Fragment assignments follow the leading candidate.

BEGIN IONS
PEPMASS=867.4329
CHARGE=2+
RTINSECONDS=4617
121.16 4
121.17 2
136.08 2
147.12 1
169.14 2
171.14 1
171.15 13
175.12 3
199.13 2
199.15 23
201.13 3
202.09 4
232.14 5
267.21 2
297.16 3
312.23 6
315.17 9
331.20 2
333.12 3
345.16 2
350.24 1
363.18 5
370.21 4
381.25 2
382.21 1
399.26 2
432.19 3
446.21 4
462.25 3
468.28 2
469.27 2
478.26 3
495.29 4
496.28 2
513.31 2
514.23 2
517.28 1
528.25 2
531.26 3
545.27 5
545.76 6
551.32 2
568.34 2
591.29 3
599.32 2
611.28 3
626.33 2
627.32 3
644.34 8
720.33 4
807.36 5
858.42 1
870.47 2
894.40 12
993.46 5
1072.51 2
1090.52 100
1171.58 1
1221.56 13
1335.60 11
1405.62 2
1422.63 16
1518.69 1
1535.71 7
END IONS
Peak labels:
mz,ion
363.18,y3 +MGR
462.25,y4 +V
591.29,y5 +E
720.33,y6 +E
807.36,y7 +S
894.40,y8 +S
993.46,y9 +V
1090.52,y10 +P
545.76,y10²⁺
1221.56,y11 +M
611.28,y11²⁺
1335.60,y12 +N
1422.63,y13 +S
1535.71,y14 +L
312.23,b3 +VVL
399.26,b4 +S
644.34,b6 +NM
1072.51,y10-H2O
1405.62,y13-NH3
1518.69,y14-NH3
381.25,b4-H2O
495.29,b5-H2O
626.33,b6-H2O
627.32,b6-NH3
858.42,prec-H2O²⁺
315.17,LSN internal
333.12,SNM internal
446.21,LSNM internal
Match: VVLSNMPVSSEEVMGR [99%]
Mods: none
Theoretical neutral mass: 1732.8488 Da
Precursor mass error: +1.4 ppm
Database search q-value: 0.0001
Species: Marchantia polymorpha
Observed mass: 1732.851 Da
Residues whose order the peaks leave open: M14-R16

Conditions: Sample species: Marchantia polymorpha. The sample: run type: fraction series; material: thallus with rhizoids; pooled conditions: Tak-1, Tak-2, Mpfer-1, Mpmri-1; extract: strong cation exchange fractionation; fraction: SCX fraction 5. The protein sample was treated with trypsin for digestion. Fragmentation: HCD; instrument: Q Exactive Plus.